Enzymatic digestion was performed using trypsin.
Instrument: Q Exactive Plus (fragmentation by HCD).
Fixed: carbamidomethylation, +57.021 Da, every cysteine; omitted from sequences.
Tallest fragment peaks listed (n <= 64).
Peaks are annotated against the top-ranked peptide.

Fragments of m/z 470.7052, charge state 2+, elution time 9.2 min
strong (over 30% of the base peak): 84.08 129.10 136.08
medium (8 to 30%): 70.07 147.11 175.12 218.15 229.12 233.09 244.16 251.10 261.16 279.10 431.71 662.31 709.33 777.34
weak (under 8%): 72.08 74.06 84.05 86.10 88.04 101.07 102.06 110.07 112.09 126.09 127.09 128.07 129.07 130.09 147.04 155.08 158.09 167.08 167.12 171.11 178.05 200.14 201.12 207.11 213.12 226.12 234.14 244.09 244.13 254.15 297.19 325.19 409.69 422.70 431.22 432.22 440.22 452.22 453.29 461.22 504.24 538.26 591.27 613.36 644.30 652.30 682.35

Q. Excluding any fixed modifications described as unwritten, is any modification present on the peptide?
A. Nope.

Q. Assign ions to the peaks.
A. 147.11 is y1, 261.16 is y2, 504.24 is y4, 591.27 is y5, 662.31 is y6, 777.34 is y7, 279.10 is b2, 129.10 is y1-H2O, 130.09 is y1-NH3, 244.13 is y2-NH3, 644.30 is y6-H2O, 251.10 is a2, 244.09 is int. NE, 84.05 is immonium E-H2O, 84.08 is immonium K-NH3, 88.04 is immonium D, 102.06 is immonium E, 136.08 is immonium Y

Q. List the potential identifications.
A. YDASNENK 0.99